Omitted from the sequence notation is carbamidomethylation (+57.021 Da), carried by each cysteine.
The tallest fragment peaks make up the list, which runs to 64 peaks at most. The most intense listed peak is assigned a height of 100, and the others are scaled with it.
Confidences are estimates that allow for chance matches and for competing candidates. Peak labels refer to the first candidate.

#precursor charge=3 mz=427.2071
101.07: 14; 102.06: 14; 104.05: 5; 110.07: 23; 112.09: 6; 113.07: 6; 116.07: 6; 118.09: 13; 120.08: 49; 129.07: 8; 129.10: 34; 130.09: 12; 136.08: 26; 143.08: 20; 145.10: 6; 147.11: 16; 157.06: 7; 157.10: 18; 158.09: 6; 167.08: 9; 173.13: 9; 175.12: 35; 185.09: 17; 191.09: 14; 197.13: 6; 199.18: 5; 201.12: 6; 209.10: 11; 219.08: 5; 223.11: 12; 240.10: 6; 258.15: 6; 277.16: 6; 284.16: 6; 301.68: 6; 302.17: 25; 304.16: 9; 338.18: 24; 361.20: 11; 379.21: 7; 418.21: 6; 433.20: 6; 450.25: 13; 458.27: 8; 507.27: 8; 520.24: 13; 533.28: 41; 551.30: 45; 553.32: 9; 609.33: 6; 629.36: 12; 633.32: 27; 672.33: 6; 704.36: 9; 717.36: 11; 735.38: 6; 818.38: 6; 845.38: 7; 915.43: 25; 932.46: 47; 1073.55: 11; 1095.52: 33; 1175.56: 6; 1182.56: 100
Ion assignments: y1 +R (175.12), y2 +Y (338.18), y6(2+) (418.21), y7 +P (932.46), y8 +Y (1095.52), y9 +S (1182.56), b2 +PS (185.09), y1-NH3 (158.09), y6-NH3 (818.38), y7-NH3 (915.43), b2-H2O (167.08), a2 (157.10), imm E (102.06), imm R-NH3 (112.09), imm Y (136.08)
Leading candidate: PSYPPRDEYR
ID confidence: 99%
Modified residues: none | Theoretical neutral mass: 1278.5993 Da | Bond coverage: 6 of 9 | Organism: Trypanosoma brucei | Order not fixed by the main ion series: P5-E8

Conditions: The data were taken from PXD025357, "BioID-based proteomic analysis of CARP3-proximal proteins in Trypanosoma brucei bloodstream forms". Material from Trypanosoma brucei was analysed. The digest was prepared with trypsin. Mass spectrometer: Q Exactive. Fragment peaks have been charge-reduced to 1+ wherever their charge could be determined.